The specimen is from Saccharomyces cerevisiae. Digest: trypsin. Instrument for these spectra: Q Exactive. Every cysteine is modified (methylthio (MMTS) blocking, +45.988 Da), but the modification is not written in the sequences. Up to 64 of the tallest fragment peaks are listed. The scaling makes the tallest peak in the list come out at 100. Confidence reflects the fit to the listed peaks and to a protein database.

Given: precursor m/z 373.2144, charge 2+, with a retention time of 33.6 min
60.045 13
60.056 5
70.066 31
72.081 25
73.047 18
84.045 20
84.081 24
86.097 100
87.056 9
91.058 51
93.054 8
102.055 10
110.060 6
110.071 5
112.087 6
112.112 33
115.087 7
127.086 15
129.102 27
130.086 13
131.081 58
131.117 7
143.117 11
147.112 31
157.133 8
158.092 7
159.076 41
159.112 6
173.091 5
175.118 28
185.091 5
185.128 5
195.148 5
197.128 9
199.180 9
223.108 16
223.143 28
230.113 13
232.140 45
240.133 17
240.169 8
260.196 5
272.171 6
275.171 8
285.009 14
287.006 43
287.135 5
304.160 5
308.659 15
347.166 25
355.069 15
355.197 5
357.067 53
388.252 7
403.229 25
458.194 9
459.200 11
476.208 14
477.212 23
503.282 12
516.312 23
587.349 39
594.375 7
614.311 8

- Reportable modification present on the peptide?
  None to report.

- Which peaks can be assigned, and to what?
  - y1 +R, 175.118
- y2 +E, 304.160
- y3 +V, 403.229
- y4 +L, 516.312
- y5 +A, 587.349
- b2 +SA, 159.076
- b3 +A, 230.113
- y1-NH3, 158.092
- y2-NH3, 287.135
- a1, 60.045
- a2, 131.081
- immonium V, 72.081
- immonium E-H2O, 84.045
- immonium L/I, 86.097
- immonium E, 102.055
- immonium R-NH3, 112.087

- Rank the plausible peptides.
  1) SAALVER, probability 99%

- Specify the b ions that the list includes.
  b2 and b3.